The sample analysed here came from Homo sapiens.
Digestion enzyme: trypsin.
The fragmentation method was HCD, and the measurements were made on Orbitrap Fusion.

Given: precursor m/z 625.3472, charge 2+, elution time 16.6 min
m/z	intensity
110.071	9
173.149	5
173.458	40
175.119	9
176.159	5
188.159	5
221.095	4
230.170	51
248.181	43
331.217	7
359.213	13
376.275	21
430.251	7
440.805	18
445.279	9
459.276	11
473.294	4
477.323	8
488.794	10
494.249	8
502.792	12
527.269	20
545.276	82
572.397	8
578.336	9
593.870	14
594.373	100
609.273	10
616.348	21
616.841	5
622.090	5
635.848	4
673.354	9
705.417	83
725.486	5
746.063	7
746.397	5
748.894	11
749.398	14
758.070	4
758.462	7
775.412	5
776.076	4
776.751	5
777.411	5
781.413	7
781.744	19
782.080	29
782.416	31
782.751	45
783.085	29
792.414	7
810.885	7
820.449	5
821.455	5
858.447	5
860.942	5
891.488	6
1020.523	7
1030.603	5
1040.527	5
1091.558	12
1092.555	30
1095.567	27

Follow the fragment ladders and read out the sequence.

At charge 2+, a precursor m/z of 625.3472 gives a neutral mass of 1248.680 Da.

Take water plus a proton (19.018) as the start and read the y series from the C-terminus:
y1 376.275: +357.257 = K(+229.16)
y2 477.323: +101.048 = T
y4 705.417: +228.094 = a gap that fits D + L/I, or E + V, or M + P, or N + N (order open)
y5 820.449: +115.032 = D
y6 891.488: +71.039 = A
From the last y ion up to MH+: 358.20 = E with the terminal +229.16

b ions read from the N-terminal end; the starting point is a proton (1.007):
b1 359.213: +358.206 = E with the terminal +229.16
b2 430.251: +71.038 = A
b3 545.276: +115.025 = D

What the steps support is [+229.1629]-EAD(228.094 Da)TK[+229.1629]; they leave the rest open.

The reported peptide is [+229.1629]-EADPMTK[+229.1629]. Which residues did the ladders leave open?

- PM: calculated 228.093, observed 228.094
Peptide mass: 1248.679 Da (calculated).

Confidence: confident, 99%
Peak annotations: tag ion (230.170), a1 (331.217), b1 (359.213), y1 (376.275), b2 (430.251), y2 (477.323), b3-H2O (527.269), b3 (545.276), prec-H2O^2 (616.348), prec-NH3^2 (616.841), y4 (705.417), y5 (820.449), y6 (891.488)